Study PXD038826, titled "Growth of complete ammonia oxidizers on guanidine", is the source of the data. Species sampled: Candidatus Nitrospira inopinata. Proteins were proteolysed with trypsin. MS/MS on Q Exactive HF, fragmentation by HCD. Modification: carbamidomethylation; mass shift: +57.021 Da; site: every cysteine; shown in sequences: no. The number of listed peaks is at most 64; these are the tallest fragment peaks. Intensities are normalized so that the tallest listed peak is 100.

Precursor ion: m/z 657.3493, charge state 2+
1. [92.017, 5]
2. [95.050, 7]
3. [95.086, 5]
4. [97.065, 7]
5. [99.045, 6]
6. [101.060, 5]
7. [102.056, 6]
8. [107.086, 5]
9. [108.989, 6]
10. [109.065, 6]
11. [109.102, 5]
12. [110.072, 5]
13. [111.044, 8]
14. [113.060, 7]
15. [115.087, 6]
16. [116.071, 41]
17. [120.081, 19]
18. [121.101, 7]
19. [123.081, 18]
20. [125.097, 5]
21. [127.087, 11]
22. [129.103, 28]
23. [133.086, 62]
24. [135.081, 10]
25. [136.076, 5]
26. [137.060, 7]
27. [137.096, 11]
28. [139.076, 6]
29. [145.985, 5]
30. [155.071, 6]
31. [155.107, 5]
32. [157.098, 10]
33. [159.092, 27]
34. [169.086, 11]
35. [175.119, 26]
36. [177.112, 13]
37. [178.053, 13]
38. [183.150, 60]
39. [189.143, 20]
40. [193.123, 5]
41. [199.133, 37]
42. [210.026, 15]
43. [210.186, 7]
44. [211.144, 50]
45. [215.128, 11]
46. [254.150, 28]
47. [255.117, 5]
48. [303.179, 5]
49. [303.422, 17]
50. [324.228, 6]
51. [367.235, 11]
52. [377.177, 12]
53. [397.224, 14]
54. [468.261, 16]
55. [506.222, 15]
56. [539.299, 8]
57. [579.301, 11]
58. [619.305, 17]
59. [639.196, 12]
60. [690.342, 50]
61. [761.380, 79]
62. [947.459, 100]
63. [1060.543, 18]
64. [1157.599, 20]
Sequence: (+43.01)-LPLWAAIESDR [0.85]; else something unlisted [0.15]
Modifications: carbamylation on the N-terminus | Calculated mass: 1312.6776 Da | Precursor error: +4.9 ppm | Share of listed intensity explained: 56% | Bonds covered: 9 of 10 | Source protein: Putative Peptidase M16 (NITINOP_1496, A0A0S4KQ42) | Taxon: Candidatus Nitrospira | Precursor neutral mass: 1312.684 Da
Annotated peaks:
102.056 immonium E
129.103 a1
157.098 b1
159.092 immonium W
175.119 y1
183.150 int. PL-CO
211.144 int. PL
254.150 b2
367.235 b3
377.177 y3
397.224 int. PLW
468.261 int. PLWA
506.222 y4
539.299 int. PLWAA
579.301 y10++
619.305 y5
690.342 y6
761.380 y7
947.459 y8
1060.543 y9
1157.599 y10